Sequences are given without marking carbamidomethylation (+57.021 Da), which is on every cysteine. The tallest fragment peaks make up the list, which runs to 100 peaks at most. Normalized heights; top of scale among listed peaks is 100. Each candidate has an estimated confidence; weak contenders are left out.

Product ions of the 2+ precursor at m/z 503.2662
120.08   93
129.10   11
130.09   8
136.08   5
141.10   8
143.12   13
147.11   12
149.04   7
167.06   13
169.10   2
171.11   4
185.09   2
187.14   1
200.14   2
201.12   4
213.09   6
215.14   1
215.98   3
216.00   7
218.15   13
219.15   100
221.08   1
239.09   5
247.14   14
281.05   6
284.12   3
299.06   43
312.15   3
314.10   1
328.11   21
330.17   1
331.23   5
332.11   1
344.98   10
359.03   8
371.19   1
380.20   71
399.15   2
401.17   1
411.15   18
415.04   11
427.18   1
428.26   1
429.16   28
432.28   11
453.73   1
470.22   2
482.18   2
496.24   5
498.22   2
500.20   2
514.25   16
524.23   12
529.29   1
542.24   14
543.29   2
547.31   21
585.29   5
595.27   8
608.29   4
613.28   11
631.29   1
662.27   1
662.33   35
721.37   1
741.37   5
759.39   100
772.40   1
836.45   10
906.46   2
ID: VFPDDTIAK
Assignment confidence: confident
Other possibilities: -
Modified residues: none
Molecular formula: C46H72N10O15
Calculated monoisotopic mass: 1004.5179 Da
Share of listed intensity explained: 71%
Cleavages seen: 8 of 8
Order taken from the database: none
Assignments:
immonium F	120.08
y(1)-H2O	129.10
y(1)-NH3	130.09
y(1)	147.11
internal PD-CO	185.09
internal TI-CO	187.14
y(2)-H2O	200.14
y(2)-NH3	201.12
internal PD	213.09
internal TI	215.14
y(2)	218.15
a(2)	219.15
b(2)	247.14
internal DTI-H2O	312.15
internal DDT-H2O	314.10
internal PDD	328.11
internal DTI	330.17
y(3)	331.23
internal DDT	332.11
y(7)-H2O++	371.19
y(7)++	380.20
internal PDDT	429.16
y(4)	432.28
y(8)++	453.73
y(5)-H2O	529.29
internal PDDTI	542.24
y(5)	547.31
internal PDDTIA	613.28
y(6)	662.33
y(7)-H2O	741.37
y(7)	759.39
y(8)	906.46

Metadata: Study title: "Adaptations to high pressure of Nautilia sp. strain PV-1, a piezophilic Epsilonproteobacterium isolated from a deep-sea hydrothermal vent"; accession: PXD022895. The sample under study is from Nautilia sp. PV-1. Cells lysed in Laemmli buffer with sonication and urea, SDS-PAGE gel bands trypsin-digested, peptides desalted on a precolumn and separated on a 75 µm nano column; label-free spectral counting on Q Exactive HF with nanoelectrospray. Conditions of this sample: strain: PV-1; material: cells; genome: NZ_CP026530. The protease here was trypsin. Acquisition was done on Q Exactive HF.